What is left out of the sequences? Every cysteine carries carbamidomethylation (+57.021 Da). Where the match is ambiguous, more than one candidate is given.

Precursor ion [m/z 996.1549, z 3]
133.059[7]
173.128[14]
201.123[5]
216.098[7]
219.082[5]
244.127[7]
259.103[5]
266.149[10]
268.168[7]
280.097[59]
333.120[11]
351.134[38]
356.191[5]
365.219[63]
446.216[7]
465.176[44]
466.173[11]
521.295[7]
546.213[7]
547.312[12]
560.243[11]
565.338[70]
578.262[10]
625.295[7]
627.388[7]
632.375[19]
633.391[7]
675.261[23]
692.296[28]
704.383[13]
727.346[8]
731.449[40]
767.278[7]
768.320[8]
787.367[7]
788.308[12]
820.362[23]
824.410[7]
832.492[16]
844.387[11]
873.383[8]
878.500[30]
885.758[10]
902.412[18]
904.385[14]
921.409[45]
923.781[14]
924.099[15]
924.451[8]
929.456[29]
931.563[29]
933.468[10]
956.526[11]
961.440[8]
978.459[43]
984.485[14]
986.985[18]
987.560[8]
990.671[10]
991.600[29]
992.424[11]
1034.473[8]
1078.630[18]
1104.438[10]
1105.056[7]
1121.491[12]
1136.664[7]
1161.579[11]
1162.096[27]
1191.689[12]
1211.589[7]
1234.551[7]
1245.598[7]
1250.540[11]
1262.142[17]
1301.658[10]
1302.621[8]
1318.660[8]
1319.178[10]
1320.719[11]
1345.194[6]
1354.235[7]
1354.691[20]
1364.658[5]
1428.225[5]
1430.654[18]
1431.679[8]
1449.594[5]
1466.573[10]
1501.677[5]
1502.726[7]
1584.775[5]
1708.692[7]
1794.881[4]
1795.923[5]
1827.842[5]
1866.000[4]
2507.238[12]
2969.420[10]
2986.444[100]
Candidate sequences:
1) TVPPAVPGIVFLSGGQSEEEATQNLNAM(ox)N (firm)
Mods: oxidation on M28 | Backbone bonds with an ion: 16 of 28 | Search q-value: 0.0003 | Residues the ladder does not order: T1-V2, P3-V6, P7-I9, L12-S13, G14-E18, E20-A21
Peaks accounted for: [(133.059, "y1 +N"), (280.097, "y2 +M(ox)"), (351.134, "y3 +A"), (465.176, "y4 +N"), (578.262, "y5 +L"), (692.296, "y6 +N"), (820.362, "y7 +Q"), (921.409, "y8 +T"), (1121.491, "y10 +EA"), (1250.540, "y11 +E"), (1708.692, "y16"), (201.123, "b2 +TV"), (565.338, "b6"), (832.492, "b9 +PGI"), (931.563, "b10 +V"), (1078.630, "b11 +F"), (216.098, "y2-CH4SO"), (333.120, "y3-H2O"), (904.385, "y8-NH3"), (1449.594, "y13-NH3"), (173.128, "a2"), (2986.444, "p"), (266.149, "int(PPA)"), (268.168, "int(PAV)"), (356.191, "int(QNL)"), (365.219, "int(VPPA)"), (627.388, "int(PGIVFL)")]

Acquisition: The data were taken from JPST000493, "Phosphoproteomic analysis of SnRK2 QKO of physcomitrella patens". Sample conditions: organism: Physcomitrella patens. Digestion enzyme: trypsin. These spectra were measured on TripleTOF 5600.